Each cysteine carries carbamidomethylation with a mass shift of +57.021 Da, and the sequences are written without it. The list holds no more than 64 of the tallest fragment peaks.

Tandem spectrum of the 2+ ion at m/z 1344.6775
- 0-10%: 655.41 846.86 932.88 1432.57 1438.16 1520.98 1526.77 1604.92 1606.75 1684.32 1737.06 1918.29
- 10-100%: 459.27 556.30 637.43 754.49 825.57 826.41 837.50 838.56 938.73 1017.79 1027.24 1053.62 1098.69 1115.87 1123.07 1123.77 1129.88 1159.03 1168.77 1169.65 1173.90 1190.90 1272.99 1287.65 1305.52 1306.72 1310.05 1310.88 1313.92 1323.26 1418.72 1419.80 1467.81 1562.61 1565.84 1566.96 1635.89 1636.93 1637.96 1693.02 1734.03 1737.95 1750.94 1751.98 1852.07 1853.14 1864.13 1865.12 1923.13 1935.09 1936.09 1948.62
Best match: [Delta:H(2)C(2)]-FGVEPVVAINAFIHDTDAEVEYVK
Chance of being right: 0.85
Next best: none
PTMs: an acetaldehyde adduct on the N-terminus
Calculated mass: 2687.3483 Da
Mass error: -2.9 ppm
Intensity explained: 76%
Protein: Formate--tetrahydrofolate ligase (fhs, A6QHR5)
Residues the ladder does not order: F1-E4, E19-K24
Annotated peaks: y(7) = 837.50, y(9) = 1053.62, y(10) = 1168.77, y(11) = 1305.52, y(12) = 1418.72, y(13) = 1565.84, y(14) = 1636.93, y(15) = 1750.94, y(16) = 1864.13, y(17) = 1935.09, y(20)++ = 1115.87, b(4) = 459.27, b(5) = 556.30, b(6) = 655.41, b(7) = 754.49, b(8) = 825.57, b(9) = 938.73, b(11) = 1123.77, b(14) = 1520.98, b(15) = 1635.89, b(16) = 1737.06, b(17) = 1852.07, b(18) = 1923.13, y(11)-H2O = 1287.65, y(5) or b(6)-H2O = 637.43, y(18)++ or b(19)-H2O++ = 1017.79, b(8) isotope = 826.41, y(7) isotope = 838.56, y(10) isotope = 1169.65, y(11) isotope = 1306.72, y(12) isotope = 1419.80, y(13) isotope = 1566.96, y(14) isotope = 1637.96, b(16) isotope = 1737.95, y(15) isotope = 1751.98, b(17) isotope = 1853.14, y(16) isotope = 1865.12, y(17) isotope = 1936.09

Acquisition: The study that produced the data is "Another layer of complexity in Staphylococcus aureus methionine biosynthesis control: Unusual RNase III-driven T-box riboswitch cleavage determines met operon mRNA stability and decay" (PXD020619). This sample is of Staphylococcus aureus subsp. aureus str. Newman origin. Protease: trypsin. Low-resolution MS/MS; allow 0.5 m/z on fragment masses.